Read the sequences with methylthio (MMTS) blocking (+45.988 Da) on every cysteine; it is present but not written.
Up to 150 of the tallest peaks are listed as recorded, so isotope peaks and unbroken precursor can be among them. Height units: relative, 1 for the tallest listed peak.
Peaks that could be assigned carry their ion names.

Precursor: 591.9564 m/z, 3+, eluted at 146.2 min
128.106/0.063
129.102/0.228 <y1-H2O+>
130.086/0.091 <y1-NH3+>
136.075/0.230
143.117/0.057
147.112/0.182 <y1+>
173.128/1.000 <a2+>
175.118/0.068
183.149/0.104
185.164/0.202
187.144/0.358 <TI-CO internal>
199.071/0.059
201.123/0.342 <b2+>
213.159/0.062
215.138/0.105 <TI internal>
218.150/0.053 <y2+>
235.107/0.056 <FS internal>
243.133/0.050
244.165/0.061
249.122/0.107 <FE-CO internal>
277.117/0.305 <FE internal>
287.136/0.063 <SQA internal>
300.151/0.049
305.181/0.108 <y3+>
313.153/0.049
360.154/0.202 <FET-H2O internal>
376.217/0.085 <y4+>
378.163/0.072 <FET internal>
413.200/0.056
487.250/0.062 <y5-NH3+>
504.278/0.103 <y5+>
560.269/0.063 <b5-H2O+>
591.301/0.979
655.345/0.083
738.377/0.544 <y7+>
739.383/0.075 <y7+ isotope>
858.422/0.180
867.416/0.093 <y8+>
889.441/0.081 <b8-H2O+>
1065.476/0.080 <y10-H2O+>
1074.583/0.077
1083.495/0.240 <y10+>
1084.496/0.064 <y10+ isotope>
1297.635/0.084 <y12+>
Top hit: SIFETIDTEFSQASAK
Chance of being right: 0.99
Could also be: none found
Modified residues: none
Monoisotopic mass: 1772.8469 Da
Mass error: +0.3 ppm
Matched intensity: 67%
Backbone bonds with an ion: 10 of 15
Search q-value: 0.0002
Protein's organism: Saccharomyces cerevisiae
Stretches of unproven order: S1-I2, F3-E4, T5-I6, D7-T8, F10-S11

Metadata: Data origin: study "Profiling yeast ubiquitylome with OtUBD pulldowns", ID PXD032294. Source organism: Saccharomyces cerevisiae. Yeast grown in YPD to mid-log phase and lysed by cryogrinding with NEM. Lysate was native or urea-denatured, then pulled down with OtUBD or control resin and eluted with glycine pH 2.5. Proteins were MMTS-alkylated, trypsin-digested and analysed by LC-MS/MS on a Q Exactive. The sample: material: whole cell lysate, affinity pulldown eluate; medium: YPD; time: mid-exponential phase. Digestion enzyme: trypsin. Instrument = Q Exactive.